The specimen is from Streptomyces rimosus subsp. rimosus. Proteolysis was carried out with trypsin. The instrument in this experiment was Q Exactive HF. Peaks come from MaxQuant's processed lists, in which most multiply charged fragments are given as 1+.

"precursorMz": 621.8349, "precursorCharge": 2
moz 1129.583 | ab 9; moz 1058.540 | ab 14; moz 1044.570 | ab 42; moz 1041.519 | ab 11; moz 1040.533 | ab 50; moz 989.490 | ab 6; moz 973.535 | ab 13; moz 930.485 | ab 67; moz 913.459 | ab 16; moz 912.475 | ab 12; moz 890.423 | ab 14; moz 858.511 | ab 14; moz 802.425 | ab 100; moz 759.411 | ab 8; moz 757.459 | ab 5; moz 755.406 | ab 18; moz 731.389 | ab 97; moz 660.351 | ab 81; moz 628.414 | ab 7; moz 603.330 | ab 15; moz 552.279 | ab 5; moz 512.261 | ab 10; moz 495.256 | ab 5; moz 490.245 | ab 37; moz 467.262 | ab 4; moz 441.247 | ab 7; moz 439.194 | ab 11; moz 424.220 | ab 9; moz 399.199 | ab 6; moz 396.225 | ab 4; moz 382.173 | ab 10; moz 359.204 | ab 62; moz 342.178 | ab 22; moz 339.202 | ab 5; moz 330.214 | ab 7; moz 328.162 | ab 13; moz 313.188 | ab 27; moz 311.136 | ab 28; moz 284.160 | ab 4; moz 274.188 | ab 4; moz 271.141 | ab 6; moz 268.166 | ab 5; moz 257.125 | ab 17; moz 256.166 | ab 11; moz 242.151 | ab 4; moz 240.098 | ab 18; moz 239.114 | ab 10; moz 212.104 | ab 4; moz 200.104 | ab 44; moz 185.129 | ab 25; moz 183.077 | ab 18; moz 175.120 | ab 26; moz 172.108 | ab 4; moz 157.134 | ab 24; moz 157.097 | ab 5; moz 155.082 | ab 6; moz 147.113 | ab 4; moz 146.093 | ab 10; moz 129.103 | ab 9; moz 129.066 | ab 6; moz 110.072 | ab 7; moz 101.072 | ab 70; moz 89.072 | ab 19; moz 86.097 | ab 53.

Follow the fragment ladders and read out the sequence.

Taking the precursor at m/z 621.8349 with its charge of 2+, we get a neutral mass of 1241.655 Da.

Take water plus a proton (19.018) as the start and read the y series from the C-terminus:
y1 175.120: +156.102 = R
y3 359.204: +184.084 = a gap that may be P + S (this step gives no order)
y4 490.245: +131.041 = M
y5 603.330: +113.085 = L/I
y6 660.351: +57.021 = G
y7 731.389: +71.038 = A
y8 802.425: +71.036 = A
y9 930.485: +128.060 = Q
y10 1058.540: +128.055 = Q
y11 1129.583: +71.043 = A
Gap from the last y ion to MH+: 113.08 = L/I

b series, reading in from the N-terminus, initial value a proton (1.007):
b2 185.129: +184.122 = a gap that may be A + L/I (this step gives no order)
b3 313.188: +128.059 = Q
b4 441.247: +128.059 = Q

From these steps alone: LAQQAAGLM(184.084 Da)R. Read L as L or I.

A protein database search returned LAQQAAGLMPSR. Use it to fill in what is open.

The gap of 184.084 is PS, calculated 184.085.
The whole peptide comes to 1241.655 Da, against 1241.655 measured.

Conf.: 99%
Peaks accounted for: y1+ +R at 175.120, y3+ +PS at 359.204, y4+ +M at 490.245, y5+ +L at 603.330, y6+ +G at 660.351, y7+ +A at 731.389, y8+ +A at 802.425, y9+ +Q at 930.485, y10+ +Q at 1058.540, y11+ +A at 1129.583, b2+ +LA at 185.129, b3+ +Q at 313.188, b4+ +Q at 441.247, y3-NH3+ at 342.178, y9-H2O+ at 912.475, y9-NH3+ at 913.459, y10-H2O+ at 1040.533, y10-NH3+ at 1041.519, b4-NH3+ at 424.220, b5-NH3+ at 495.256, a2+ at 157.134, AG internal at 129.066, AQ-CO internal at 172.108, AQ internal at 200.104, AGL internal at 242.151, QQ internal at 257.125, QAA internal at 271.141, AQQ internal at 328.162, AQQA internal at 399.199, immonium L/I at 86.097, immonium Q at 101.072